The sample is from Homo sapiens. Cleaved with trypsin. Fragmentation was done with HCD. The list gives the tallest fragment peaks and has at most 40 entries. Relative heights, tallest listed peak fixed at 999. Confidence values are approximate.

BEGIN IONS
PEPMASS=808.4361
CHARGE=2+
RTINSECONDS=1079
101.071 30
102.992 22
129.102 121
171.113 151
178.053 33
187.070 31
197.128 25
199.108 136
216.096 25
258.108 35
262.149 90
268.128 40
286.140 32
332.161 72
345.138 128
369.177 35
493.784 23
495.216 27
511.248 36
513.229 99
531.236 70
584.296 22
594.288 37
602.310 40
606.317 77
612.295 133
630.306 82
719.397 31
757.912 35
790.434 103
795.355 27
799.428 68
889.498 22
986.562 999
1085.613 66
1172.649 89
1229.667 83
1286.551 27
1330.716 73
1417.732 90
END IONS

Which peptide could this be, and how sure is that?
#1 TPSTGSVPVALSKESR	confident

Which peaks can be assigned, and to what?
a2 171.11, int(VP) 197.13, b2 199.11, y2 262.15, b3-H2O 268.13, b3 286.14, b4-H2O 369.18, y9^2+ 493.78, b6-H2O 513.23, b6 531.24, a7 602.31, y5 606.32, b7-H2O 612.30, b7 630.31, y6 719.40, y15^2+ 757.91, y7 790.43, parent-H2O^2+ 799.43, y8 889.50, y9 986.56, y10 1085.61, y11 1172.65, y12 1229.67, y13 1330.72, y14 1417.73